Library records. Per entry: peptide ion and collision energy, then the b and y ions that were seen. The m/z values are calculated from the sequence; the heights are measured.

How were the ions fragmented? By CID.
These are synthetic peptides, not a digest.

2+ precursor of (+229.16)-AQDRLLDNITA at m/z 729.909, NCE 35
mz 301.207 intensity 2 [b1]; mz 407.243 intensity 2 [b5(2+)]; mz 429.266 intensity 3 [b2]; mz 463.785 intensity 5 [b6(2+)]; mz 521.298 intensity 100 [b7(2+)]; mz 544.293 intensity 28 [b3]; mz 578.320 intensity 46 [b8(2+)]; mz 579.809 intensity 2 [y10(2+)]; mz 634.862 intensity 34 [b9(2+)]; mz 685.385 intensity 30 [b10(2+)];
mz 700.394 intensity 4 [b4]; mz 813.478 intensity 2 [b5]; mz 915.526 intensity 26 [y8]; mz 926.562 intensity 3 [b6]; mz 1030.553 intensity 2 [y9]; mz 1041.589 intensity 5 [b7]; mz 1155.632 intensity 4 [b8]; mz 1158.611 intensity 3 [y10]; mz 1268.716 intensity 4 [b9]

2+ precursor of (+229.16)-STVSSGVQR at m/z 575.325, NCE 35
mz 175.119 intensity 76 [y1]; mz 230.137 intensity 76 [y4(2+)]; mz 273.653 intensity 19 [y5(2+)]; mz 303.178 intensity 24 [y2]; mz 317.202 intensity 29 [b1]; mz 366.704 intensity 5 [y7(2+)]; mz 402.246 intensity 29 [y3]; mz 417.227 intensity 10 [y8(2+)]; mz 418.250 intensity 33 [b2]; mz 459.267 intensity 43 [y4];
mz 517.318 intensity 76 [b3]; mz 546.299 intensity 71 [y5]; mz 604.350 intensity 24 [b4]; mz 633.331 intensity 43 [y6]; mz 691.382 intensity 29 [b5]; mz 732.400 intensity 33 [y7]; mz 748.404 intensity 76 [b6]; mz 833.448 intensity 43 [y8]; mz 847.472 intensity 95 [b7]; mz 975.531 intensity 100 [b8]

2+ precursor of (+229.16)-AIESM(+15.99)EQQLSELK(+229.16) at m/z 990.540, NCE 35
mz 376.276 intensity 67 [y1]; mz 489.360 intensity 67 [y2]; mz 543.334 intensity 67 [b3]; mz 705.434 intensity 100 [y4]; mz 818.518 intensity 67 [y5]; mz 906.444 intensity 33 [b6]; mz 1074.636 intensity 33 [y7]; mz 1275.645 intensity 33 [b9]; mz 1437.746 intensity 33 [y10]

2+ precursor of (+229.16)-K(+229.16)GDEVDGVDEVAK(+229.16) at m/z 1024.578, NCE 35
mz 376.276 intensity 10 [y1]; mz 447.313 intensity 13 [y2]; mz 473.774 intensity 2 [y7(2+)]; mz 546.381 intensity 8 [y3]; mz 580.322 intensity 2 [b7(2+)]; mz 587.428 intensity 6 [b1]; mz 644.450 intensity 3 [b2]; mz 645.343 intensity 1 [y10(2+)]; mz 675.424 intensity 32 [y4]; mz 687.369 intensity 4 [b9(2+)];
mz 751.891 intensity 5 [b10(2+)]; mz 759.477 intensity 40 [b3]; mz 790.451 intensity 5 [y5]; mz 836.943 intensity 5 [b12(2+)]; mz 888.519 intensity 4 [b4]; mz 889.519 intensity 2 [y6]; mz 946.541 intensity 97 [y7]; mz 987.588 intensity 11 [b5]; mz 1061.568 intensity 5 [y8]; mz 1102.615 intensity 100 [b6];
mz 1159.636 intensity 2 [b7]; mz 1160.636 intensity 4 [y9]; mz 1258.704 intensity 7 [b8]; mz 1289.679 intensity 32 [y10]; mz 1373.731 intensity 32 [b9]; mz 1404.706 intensity 2 [y11]; mz 1461.727 intensity 5 [y12]; mz 1502.774 intensity 8 [b10]; mz 1601.842 intensity 6 [b11]; mz 1672.879 intensity 9 [b12]

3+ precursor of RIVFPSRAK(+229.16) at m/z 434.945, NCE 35
mz 185.134 intensity 1 [b3(2+)]; mz 270.192 intensity 1 [b2]; mz 302.211 intensity 3 [y3(2+)]; mz 307.195 intensity 2 [b5(2+)]; mz 345.727 intensity 2 [y4(2+)]; mz 350.711 intensity 3 [b6(2+)]; mz 369.261 intensity 9 [b3]; mz 376.276 intensity 26 [y1]; mz 394.253 intensity 6 [y5(2+)]; mz 428.761 intensity 100 [b7(2+)];
mz 447.313 intensity 29 [y2]; mz 464.280 intensity 7 [b8(2+)]; mz 467.787 intensity 10 [y6(2+)]; mz 516.329 intensity 25 [b4]; mz 517.321 intensity 43 [y7(2+)]; mz 573.863 intensity 97 [y8(2+)]; mz 603.414 intensity 1 [y3]; mz 613.382 intensity 3 [b5]; mz 700.414 intensity 4 [b6]; mz 934.567 intensity 1 [y6]